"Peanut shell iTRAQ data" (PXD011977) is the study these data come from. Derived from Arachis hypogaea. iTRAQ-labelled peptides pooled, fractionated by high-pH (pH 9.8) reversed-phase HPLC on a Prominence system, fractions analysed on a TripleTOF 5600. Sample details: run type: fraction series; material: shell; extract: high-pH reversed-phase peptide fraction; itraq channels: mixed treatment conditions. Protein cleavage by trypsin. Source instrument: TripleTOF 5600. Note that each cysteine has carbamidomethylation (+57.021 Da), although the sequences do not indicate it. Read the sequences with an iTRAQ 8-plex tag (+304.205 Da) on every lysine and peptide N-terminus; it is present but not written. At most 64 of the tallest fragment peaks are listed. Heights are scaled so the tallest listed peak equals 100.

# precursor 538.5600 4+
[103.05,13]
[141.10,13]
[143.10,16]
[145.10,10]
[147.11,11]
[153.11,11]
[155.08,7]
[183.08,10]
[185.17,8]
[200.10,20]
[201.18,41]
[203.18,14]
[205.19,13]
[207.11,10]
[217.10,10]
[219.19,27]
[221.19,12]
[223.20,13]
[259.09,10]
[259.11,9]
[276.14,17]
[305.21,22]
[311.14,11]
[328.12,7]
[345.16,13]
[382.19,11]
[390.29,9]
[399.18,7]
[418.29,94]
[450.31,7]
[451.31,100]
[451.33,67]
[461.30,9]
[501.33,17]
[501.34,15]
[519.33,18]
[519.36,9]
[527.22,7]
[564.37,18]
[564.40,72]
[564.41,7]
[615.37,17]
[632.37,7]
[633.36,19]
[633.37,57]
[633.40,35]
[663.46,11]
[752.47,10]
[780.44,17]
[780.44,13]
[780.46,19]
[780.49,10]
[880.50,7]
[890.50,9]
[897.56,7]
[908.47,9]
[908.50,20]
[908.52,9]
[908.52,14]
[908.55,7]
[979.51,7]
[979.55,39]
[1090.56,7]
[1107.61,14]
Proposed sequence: LTNFQAQFSFVIK (very high)
Mods: only the fixed ones; Chemical formula: C88[13C]14H159N23[15N]2O25; Calculated monoisotopic mass: 2150.2349 Da; Error: -11.2 ppm; Measured neutral mass: 2150.211 Da; Residues the ladder does not order: T2-N3, S9-V11
Interpreted peaks: 418.29 -> b1, 451.33 -> y1, 501.33 -> b2-H2O, 564.41 -> y2, 615.37 -> b3-H2O, 633.40 -> b3, 780.46 -> b4, 890.50 -> b5-H2O, 897.56 -> y5, 908.52 -> b5, 979.55 -> b6, 1107.61 -> b7